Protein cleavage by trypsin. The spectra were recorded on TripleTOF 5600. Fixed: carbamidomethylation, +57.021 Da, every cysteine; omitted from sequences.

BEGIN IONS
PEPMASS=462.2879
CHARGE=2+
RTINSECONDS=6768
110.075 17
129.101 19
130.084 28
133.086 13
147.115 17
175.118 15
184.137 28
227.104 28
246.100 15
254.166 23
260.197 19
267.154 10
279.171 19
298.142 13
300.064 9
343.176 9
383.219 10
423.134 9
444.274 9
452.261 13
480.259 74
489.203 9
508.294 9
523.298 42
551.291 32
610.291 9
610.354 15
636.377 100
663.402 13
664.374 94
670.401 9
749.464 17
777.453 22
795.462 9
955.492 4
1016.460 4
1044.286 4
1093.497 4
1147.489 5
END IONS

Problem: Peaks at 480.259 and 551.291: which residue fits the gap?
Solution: Subtraction gives 71.032, which matches the residue mass of alanine (A) (71.037).

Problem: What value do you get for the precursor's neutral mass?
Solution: Using (m/z − 1.00728) × 2, the mass is 922.561 Da.

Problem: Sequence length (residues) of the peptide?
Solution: Number of residues: 8.

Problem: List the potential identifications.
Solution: PRPEAIIK
Confidence in the match: confident

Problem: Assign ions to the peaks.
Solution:
mz,ion
664.374,b6
480.259,b4
523.298,a5
551.291,b5
130.084,y1-NH3
254.166,b2
777.453,b7
129.101,y1-H2O
260.197,y2
147.115,y1
749.464,a7
452.261,a4
670.401,y6

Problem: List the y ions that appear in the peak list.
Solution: y1, y2 and y6.

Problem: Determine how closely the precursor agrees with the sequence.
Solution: The theoretical m/z is 462.2873, which gives an error of +1.3 ppm.

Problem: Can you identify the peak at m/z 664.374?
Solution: Identity of m/z 664.374: b6 - the first 6 residues (PRPEAI), charge 1+.